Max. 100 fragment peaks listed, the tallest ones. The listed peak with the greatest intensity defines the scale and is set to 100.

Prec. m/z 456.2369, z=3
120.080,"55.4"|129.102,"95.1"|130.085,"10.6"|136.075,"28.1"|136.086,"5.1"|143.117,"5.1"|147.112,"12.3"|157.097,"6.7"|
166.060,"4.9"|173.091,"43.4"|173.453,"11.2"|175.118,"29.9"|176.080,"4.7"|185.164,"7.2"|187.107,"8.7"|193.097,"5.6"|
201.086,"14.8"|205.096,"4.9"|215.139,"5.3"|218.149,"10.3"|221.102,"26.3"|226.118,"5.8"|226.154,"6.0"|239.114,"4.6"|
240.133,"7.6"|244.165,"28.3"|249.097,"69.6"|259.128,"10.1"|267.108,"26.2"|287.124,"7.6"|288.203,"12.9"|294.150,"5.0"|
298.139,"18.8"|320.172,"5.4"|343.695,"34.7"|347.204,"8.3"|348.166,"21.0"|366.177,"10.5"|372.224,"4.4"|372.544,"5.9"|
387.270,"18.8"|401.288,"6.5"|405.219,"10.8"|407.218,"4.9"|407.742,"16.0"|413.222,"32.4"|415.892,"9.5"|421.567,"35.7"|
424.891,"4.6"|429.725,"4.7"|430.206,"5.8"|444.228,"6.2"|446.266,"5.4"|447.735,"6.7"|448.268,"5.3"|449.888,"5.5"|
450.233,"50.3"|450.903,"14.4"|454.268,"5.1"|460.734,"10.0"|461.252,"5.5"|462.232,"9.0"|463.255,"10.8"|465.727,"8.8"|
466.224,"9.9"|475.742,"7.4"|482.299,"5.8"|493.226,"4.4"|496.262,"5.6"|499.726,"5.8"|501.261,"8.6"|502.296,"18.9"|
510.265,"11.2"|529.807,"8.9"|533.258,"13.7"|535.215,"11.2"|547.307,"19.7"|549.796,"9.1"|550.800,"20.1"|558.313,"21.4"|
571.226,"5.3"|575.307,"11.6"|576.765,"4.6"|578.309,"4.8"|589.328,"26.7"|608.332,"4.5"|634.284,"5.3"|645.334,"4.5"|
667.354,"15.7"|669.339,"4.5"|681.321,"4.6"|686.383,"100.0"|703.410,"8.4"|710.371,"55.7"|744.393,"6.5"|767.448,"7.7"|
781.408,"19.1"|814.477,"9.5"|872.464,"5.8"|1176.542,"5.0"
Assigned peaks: no ion series assigned
Putative IDs: unidentified

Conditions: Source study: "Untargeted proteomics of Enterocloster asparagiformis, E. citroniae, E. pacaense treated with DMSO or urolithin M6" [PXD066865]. Conditions of this sample: material: cell lysate; treatment: vehicle (DMSO); time: 4 h. Proteins were cut into peptides with trypsin. Mass spectrometer: Orbitrap Fusion.